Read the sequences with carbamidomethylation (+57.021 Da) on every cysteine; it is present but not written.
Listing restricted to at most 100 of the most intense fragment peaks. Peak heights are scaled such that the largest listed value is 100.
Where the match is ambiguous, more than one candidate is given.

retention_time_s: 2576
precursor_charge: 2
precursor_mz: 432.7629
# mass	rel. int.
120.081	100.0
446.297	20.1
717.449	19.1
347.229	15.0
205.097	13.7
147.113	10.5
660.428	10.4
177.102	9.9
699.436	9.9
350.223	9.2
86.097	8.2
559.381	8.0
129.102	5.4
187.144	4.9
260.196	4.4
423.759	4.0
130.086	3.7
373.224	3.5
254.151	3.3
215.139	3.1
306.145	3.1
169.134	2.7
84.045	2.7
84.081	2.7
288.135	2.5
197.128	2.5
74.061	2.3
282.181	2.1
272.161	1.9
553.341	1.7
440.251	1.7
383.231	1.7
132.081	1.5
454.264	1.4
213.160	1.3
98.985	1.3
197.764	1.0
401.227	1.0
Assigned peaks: [(147.113, "y1+ +K"), (260.196, "y2+ +L"), (347.229, "y3+ +S"), (446.297, "y4+ +V"), (559.381, "y5+ +I"), (660.428, "y6+ +T"), (717.449, "y7+ +G"), (205.097, "b2+ +FG"), (306.145, "b3+ +T"), (129.102, "y1-H2O+"), (130.086, "y1-NH3+"), (215.139, "y4-NH3++"), (699.436, "y7-H2O+"), (350.223, "y7-H2O++"), (288.135, "b3-H2O+"), (177.102, "a2+"), (423.759, "precursor-H2O++"), (213.160, "int(IV)"), (254.151, "int(GTI-H2O)"), (272.161, "int(GTI)"), (74.061, "imm. T"), (84.081, "imm. K-NH3"), (86.097, "imm. L/I"), (120.081, "imm. F")]
Match: FGTIVSLK
Match confidence: very strong
Runners-up: n/a
Modifications: none
Error: -0.5 ppm
Bond coverage: 7 of 7
Residues the ladder does not order: none

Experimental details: The origin of the sample is Sordaria macrospora. Conditions of this sample: strain: R19027 (wild type); genotype: wild type; genome: PRJNA391581; material: mycelium; time: 7 days; medium: BMM liquid medium; method: trypsin digestion, pH 8. Cleaved with trypsin.